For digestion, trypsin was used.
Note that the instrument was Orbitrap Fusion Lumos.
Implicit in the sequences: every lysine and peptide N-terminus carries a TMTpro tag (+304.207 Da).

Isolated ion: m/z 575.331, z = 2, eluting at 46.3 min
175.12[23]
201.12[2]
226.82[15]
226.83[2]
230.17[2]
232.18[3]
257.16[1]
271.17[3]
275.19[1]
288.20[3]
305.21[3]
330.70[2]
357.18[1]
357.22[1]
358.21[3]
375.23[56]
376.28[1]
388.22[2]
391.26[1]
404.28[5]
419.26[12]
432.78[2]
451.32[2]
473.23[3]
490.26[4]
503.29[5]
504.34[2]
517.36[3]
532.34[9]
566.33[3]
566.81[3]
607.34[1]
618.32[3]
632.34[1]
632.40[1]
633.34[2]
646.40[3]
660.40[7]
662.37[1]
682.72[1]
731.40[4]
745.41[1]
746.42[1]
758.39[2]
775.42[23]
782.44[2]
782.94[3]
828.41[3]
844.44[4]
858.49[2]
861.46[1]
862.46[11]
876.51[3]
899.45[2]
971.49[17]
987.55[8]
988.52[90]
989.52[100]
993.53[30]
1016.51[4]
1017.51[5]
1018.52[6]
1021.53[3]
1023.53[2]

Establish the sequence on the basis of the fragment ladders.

The precursor at m/z 575.331 with charge 2+ has a neutral mass of 1148.647 Da.

y ions read from the C-terminal end; the starting point is water plus a proton (19.018):
y1 175.12: +156.10 = R
y2 288.20: +113.08 = L/I
y3 375.23: +87.03 = S
y4 490.26: +115.03 = D
y5 618.32: +128.06 = Q
y6 731.40: +113.08 = L/I
Step from the final y ion to the whole peptide (MH+): 418.25 = N with the terminal +304.21

Starting from a proton (1.007), the b series reads from the N-terminus:
b1 419.26: +418.25 = N with the terminal +304.21
b2 532.34: +113.08 = L/I
b3 660.40: +128.06 = Q
b4 775.42: +115.02 = D
b5 862.46: +87.04 = S
Last b ion to whole peptide (MH+, less water): 269.18 = maybe L/I + R; order not shown

The peptide in the match is NLQDSLR, at 1148.647 Da by calculation. Note that the steps do not separate L from I.

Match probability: 0.99
Labelled peaks: 375.23 [y3], 775.42 [b4], 175.12 [y1], 419.26 [b1], 862.46 [b5], 532.34 [b2], 660.40 [b3], 731.40 [y6], 844.44 [b5-H2O], 490.26 [y4], 566.81 [precursor-NH3²⁺], 566.33 [precursor-H2O²⁺], 288.20 [y2], 473.23 [y4-NH3], 358.21 [y3-NH3], 271.17 [y2-NH3], 618.32 [y5], 305.21 [tag ion], 504.34 [a2], 357.22 [y3-H2O], 357.18 [internal LQD], 632.40 [a3], 391.26 [a1]